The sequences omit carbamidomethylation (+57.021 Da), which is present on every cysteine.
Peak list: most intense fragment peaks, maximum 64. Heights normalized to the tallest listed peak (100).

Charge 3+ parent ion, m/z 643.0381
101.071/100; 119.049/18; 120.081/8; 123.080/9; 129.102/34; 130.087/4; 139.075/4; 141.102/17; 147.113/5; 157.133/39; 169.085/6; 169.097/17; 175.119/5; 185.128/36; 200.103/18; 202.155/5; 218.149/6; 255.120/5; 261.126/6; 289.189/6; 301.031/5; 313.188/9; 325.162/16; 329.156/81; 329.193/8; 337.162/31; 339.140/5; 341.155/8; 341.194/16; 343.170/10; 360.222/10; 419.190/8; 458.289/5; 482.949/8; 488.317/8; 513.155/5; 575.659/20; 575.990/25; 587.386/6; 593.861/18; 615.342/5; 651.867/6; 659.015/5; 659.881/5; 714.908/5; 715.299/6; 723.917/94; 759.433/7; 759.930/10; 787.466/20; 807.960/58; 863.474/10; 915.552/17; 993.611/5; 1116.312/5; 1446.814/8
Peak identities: 147.113 (y1+ +K) | 218.149 (y2+ +A) | 289.189 (y3+ +A) | 360.222 (y4+ +A) | 488.317 (y5+ +K) | 587.386 (y6+ +V) | 787.466 (y8+ +EA) | 915.552 (y9+ +K) | 458.289 (y9++) | 593.861 (y12++ +SAI) | 1446.814 (y14+ +PY) | 723.917 (y14++) | 759.433 (y15++ +A) | 807.960 (y16++ +P) | 185.128 (b2+ +LA) | 313.188 (b3+ +Q) | 129.102 (y1-H2O+) | 130.087 (y1-NH3+) | 714.908 (y14-H2O++) | 863.474 (y17-NH3++) | 157.133 (a2+) | 141.102 (internal-PA-CO) | 169.097 (internal-PA) | 200.103 (internal-AQ) | 419.190 (internal-APYS) | 101.071 (imm. Q) | 759.930 (y15++ isotope)
ID: LAQPAPYSAIKEAVKAAAK
Confidence: 0.99
Not ruled out: none
Chemical formula: C88H147N23O25; Monoisotopic mass: 1926.0938 Da; Cleavages seen: 13 of 18; Protein match: Glyceraldehyde-3-phosphate dehydrogenase, testis-specific (GAPDHS, O14556); Protein's organism: Homo sapiens; Order taken from the database: L1-A2, P6-Y7, S8-I10, E12-A13

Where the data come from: Sampled organism(s): Homo sapiens. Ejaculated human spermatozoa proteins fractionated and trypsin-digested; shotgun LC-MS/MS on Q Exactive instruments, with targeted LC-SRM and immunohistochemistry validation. Sample conditions: material: ejaculated spermatozoa. The protease used was trypsin. Fragmentation method: HCD.